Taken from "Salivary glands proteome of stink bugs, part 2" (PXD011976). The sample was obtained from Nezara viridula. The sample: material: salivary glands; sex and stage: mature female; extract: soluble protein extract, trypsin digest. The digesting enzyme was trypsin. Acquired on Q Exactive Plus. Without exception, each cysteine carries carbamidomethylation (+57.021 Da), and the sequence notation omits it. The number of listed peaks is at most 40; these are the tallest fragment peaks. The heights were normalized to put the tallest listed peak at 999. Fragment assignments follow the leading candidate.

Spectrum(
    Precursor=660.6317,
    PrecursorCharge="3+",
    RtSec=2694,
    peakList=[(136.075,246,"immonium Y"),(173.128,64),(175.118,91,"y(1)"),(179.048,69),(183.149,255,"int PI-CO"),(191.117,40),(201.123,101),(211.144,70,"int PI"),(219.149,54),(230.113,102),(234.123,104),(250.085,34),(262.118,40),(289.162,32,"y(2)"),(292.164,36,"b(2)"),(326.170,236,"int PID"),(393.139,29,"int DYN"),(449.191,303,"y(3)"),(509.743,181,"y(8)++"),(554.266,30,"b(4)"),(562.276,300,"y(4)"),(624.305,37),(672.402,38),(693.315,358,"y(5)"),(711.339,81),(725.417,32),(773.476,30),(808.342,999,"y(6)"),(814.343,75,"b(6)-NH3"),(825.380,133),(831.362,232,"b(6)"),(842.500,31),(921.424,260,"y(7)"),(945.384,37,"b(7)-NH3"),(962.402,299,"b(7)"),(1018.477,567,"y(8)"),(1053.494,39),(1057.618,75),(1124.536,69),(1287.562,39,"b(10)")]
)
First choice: YKFDYNMPIDMICNR
Posterior probability: 0.99
Chemical formula: C87H130N22O25S3
Calculated monoisotopic mass: 1978.8740 Da
Precursor mass error: -0.3 ppm
Explained intensity: 80%
Cleavages seen: 11 of 14
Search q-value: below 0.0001
Protein: Proteasome subunit alpha type (NEZAVI_LOCUS10931, A0A9P0MSU5)
Protein positions: 103-117
Protein's organism: Nezara viridula
Measured neutral mass: 1978.873 Da
Order not shown by the fragments: Y1-K2, F3-D4, Y5-N6